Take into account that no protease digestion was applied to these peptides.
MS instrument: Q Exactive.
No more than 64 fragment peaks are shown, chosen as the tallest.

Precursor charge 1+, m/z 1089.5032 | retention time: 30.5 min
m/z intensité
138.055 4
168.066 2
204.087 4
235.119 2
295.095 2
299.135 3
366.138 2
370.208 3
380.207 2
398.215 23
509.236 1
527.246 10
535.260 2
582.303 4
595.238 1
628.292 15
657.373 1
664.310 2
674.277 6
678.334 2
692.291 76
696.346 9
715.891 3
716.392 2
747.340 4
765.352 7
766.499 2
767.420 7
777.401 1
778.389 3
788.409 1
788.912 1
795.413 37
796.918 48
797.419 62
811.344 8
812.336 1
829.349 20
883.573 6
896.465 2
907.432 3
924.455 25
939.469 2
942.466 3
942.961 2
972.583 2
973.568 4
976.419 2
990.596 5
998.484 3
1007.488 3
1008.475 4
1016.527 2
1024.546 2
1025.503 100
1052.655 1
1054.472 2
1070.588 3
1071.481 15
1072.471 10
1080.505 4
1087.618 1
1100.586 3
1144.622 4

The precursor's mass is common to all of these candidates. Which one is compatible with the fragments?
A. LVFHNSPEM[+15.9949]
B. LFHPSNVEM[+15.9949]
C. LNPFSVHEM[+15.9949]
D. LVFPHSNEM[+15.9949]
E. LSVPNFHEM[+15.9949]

B - LFHPSNVEM[+15.9949].

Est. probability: 0.99
Explained peaks:
- y2, 295.095
- y5, 595.238
- y6, 692.291
- y7, 829.349
- y8, 976.419
- b3, 398.215
- b5, 582.303
- b6, 696.346
- b7, 795.413
- b8, 924.455
- y6-CH4SO, 628.292
- y6-H2O, 674.277
- y7-CH4SO, 765.352
- y7-H2O, 811.344
- b6-H2O, 678.334
- b7-H2O, 777.401
- b7-NH3, 778.389
- b8-NH3, 907.432
- a7, 767.420
- a8, 896.465
- p-CH4SO, 1025.503
- p-NH3, 1072.471
- internal HP, 235.119
- internal PSN, 299.135
- internal PSNVE, 527.246